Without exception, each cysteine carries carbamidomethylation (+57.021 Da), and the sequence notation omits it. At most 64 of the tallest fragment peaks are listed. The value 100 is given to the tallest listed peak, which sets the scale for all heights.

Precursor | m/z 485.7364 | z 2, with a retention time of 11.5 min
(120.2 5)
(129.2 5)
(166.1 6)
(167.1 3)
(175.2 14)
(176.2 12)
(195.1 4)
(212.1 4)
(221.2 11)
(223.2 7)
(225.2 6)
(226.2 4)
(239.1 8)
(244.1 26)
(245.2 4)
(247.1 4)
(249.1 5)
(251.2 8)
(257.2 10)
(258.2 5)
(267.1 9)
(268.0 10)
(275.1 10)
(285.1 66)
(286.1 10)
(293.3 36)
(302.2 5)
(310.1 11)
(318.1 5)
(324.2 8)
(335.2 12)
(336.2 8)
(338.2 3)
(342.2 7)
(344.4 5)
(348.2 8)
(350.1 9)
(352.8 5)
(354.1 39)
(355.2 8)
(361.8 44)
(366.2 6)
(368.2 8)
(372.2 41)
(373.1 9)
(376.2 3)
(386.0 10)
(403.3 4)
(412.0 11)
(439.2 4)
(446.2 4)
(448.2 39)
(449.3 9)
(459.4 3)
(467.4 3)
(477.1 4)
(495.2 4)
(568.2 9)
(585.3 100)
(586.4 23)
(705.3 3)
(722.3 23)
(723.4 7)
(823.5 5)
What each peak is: 175.2 y1 +R | 335.2 y2 +C | 448.2 y3 +L | 585.3 y4 +H | 293.3 y4++ | 722.3 y5 +H | 361.8 y5++ | 823.5 y6 +T | 249.1 b2 +FT | 318.1 y2-NH3 | 705.3 y5-NH3 | 368.2 b3-H2O | 221.2 a2 | 449.3 y3 iso1 | 586.4 y4 iso1 | 723.4 y5 iso1
Candidate peptides:
1) FTHHLCR	high, 99%
Precursor mass error: -2.1 ppm
Intensity explained: 43%
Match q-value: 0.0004
Organism: Homo sapiens
Specificity: one end was not made by the enzyme

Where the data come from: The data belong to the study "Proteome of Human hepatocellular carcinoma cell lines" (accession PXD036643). Taxonomy: Homo sapiens. Sample conditions: run type: fraction series; strain: HCCLM3; material: cultured cells; health: hepatocellular carcinoma; medium: DMEM with 10% fetal bovine serum; extract: whole-cell lysate tryptic peptides, high-pH reversed-phase fractionated; fraction: 5. The digesting enzyme was trypsin. Spectra were acquired by HCD fragmentation; the instrument was Q Exactive HF. Expect fragment mass errors of up to 0.5 m/z.